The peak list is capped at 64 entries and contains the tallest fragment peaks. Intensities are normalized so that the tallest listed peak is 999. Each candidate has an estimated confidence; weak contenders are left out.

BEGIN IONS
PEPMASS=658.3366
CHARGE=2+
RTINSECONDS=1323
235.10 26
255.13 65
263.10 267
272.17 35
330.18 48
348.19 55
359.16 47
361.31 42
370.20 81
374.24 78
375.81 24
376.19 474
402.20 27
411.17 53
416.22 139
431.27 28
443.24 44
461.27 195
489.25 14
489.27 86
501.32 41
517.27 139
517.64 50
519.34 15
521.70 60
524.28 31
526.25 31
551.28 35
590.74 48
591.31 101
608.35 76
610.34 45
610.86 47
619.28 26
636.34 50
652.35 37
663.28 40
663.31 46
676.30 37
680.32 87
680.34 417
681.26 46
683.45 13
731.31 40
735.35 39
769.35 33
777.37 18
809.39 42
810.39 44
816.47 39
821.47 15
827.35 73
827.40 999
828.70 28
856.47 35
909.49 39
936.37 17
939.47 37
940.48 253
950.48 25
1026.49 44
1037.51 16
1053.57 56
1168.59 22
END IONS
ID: FDLIFYTGSPR (confident)
Chemical formula: C63H90N14O17
Theoretical neutral mass: 1314.6608 Da
Error: -1.7 ppm
Explained intensity: 66%
Backbone bonds with an ion: 8 of 10
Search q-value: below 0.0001
Species: Saccharomyces cerevisiae
Measured neutral mass: 1314.659 Da
Fragment assignments:
- b2, 263.10
- y2, 272.17
- a3, 348.19
- internal LIF, 374.24
- b3, 376.19
- y4, 416.22
- a4, 461.27
- b4, 489.27
- y5, 517.27
- b5, 636.34
- y6-NH3, 663.31
- y6, 680.34
- y7-H2O, 809.39
- y7-H2O isotope, 810.39
- y7, 827.40
- b8-H2O, 939.47
- y8, 940.48
- b9-H2O, 1026.49
- y9, 1053.57
- y10, 1168.59

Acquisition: The material is from Saccharomyces cerevisiae. Recorded for this sample: strain: BY4741; material: isolated vacuoles; genotype: wild type; time: stationary phase. Digestion protease: trypsin. Spectra from timsTOF Pro.